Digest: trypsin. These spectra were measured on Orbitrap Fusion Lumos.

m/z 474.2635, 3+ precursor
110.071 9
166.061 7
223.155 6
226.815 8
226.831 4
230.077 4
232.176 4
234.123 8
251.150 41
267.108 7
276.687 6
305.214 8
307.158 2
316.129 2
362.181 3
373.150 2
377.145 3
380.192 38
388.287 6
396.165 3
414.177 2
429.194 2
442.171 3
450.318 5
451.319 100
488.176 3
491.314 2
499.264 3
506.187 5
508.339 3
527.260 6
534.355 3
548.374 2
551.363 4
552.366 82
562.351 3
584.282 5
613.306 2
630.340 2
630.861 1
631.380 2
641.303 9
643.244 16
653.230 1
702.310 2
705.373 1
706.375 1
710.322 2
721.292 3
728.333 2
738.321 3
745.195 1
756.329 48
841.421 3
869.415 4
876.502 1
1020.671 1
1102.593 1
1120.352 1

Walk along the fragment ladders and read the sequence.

Taking the precursor at m/z 474.2635 with its charge of 3+, we get a neutral mass of 1419.769 Da.

b ladder, read from the N-terminal end, beginning with a proton (1.007):
b2 251.150: +250.143 = a mass that would fit H + L/I
b3 380.192: +129.042 = E
b4 527.260: +147.068 = F
b5 584.282: +57.022 = G
b6 641.303: +57.021 = G
b7 756.329: +115.026 = D
b8 869.415: +113.086 = L/I
Between the last b ion and the whole peptide (MH+ - H2O): 533.35 = a mass that would fit K(+304.21) + T

So far the sequence reads (250.143 Da)EFGGDL(533.35 Da), with masses in place of the unread parts. Each L may be isoleucine.

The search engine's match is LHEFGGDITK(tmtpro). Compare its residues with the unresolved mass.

LH weighs 250.143, for the gap of 250.143.
TK(tmtpro) weighs 533.350, for the gap of 533.35.
Total: 1419.768 Da calculated, 1419.769 Da from the precursor.

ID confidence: almost certain, 99%
Peak labels: 451.319 y1, 552.366 y2, 276.687 y2²⁺, 251.150 b2, 380.192 b3, 527.260 b4, 584.282 b5, 641.303 b6, 756.329 b7, 869.415 b8, 534.355 y2-H2O, 876.502 y6-H2O, 362.181 b3-H2O, 738.321 b7-H2O, 223.155 a2, 499.264 a4, 613.306 a6, 728.333 a7, 841.421 a8, 230.077 int. GGD, 267.108 int. HE, 377.145 int. FGGD, 396.165 int. HEF-H2O, 414.177 int. HEF, 110.071 immonium H, 305.214 tag ion